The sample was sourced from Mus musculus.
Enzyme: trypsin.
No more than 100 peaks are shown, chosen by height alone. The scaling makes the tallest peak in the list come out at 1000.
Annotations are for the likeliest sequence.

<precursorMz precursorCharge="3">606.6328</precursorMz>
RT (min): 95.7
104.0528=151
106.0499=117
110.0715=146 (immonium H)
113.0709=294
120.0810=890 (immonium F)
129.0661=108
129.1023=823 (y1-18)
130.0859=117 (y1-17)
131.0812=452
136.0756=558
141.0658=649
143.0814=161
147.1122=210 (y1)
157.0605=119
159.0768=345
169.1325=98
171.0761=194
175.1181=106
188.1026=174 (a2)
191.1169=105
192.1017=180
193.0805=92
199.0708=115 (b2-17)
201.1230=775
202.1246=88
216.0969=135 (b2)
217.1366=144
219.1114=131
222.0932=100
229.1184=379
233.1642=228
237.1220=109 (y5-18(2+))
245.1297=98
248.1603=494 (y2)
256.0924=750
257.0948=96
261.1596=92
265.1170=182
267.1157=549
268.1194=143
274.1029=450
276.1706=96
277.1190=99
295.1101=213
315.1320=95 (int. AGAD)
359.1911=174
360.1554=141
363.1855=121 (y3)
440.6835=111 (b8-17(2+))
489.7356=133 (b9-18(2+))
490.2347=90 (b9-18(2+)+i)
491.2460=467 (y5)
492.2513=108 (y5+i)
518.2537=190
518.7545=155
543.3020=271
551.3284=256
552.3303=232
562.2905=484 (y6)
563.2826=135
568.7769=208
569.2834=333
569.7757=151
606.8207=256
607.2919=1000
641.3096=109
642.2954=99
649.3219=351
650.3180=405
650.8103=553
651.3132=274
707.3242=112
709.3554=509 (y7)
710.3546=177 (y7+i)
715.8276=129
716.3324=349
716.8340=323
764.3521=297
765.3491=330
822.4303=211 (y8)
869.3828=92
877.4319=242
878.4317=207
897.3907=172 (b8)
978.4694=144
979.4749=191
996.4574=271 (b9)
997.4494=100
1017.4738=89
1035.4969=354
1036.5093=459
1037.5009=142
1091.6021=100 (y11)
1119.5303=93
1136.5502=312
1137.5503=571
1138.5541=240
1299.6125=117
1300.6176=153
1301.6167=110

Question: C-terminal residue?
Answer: K (lysine).

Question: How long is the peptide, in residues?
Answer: 17 residues long.

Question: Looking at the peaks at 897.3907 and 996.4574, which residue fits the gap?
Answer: The gap equals 99.0667 and corresponds to valine (V), which has a residue mass of 99.0684.

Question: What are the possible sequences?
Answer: NTDVC(+57.02)HGLVIFAGADTK
Probability: 99%
Probably mixed in: GTDIMYTGTLDC(+57.02)WRK, charge 3, m/z 606.28; its peaks: 159.0768 (b2), 274.1029 (b3), 649.3219 (y4), 764.3521 (y5), 877.4319 (y6), 1035.4969 (y8), 1136.5502 (y9), 1299.6125 (y10)